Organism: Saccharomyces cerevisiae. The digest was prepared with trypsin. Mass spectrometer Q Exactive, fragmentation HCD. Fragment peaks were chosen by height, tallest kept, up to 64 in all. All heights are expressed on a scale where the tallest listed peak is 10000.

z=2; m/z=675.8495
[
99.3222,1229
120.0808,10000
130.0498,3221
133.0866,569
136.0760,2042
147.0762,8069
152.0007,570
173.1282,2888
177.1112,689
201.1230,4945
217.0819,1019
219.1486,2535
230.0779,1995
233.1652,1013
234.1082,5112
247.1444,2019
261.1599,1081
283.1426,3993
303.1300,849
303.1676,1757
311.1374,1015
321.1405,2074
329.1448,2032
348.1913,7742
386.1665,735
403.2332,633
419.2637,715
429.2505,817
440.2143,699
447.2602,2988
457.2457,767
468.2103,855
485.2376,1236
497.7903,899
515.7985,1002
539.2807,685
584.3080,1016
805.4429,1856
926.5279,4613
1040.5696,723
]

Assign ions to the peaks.
imm(F) = 120.0808, y(1)-NH3 = 130.0498, y(1) = 147.0762, a(2) = 173.1282, b(2) = 201.1230, y(2)-NH3 = 217.0819, internal FV-CO = 219.1486, internal DN = 230.0779, internal LF-CO = 233.1652, y(2) = 234.1082, internal FV = 247.1444, internal LF = 261.1599, y(3)-H2O = 303.1300, y(3) = 321.1405, internal VDN = 329.1448, b(3) = 348.1913, internal GVDN = 386.1665, internal FVVG = 403.2332, a(4) = 419.2637, b(4)-H2O = 429.2505, b(4) = 447.2602

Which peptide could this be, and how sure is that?
SLFVVGVDNVSSQ (prob. 0.99)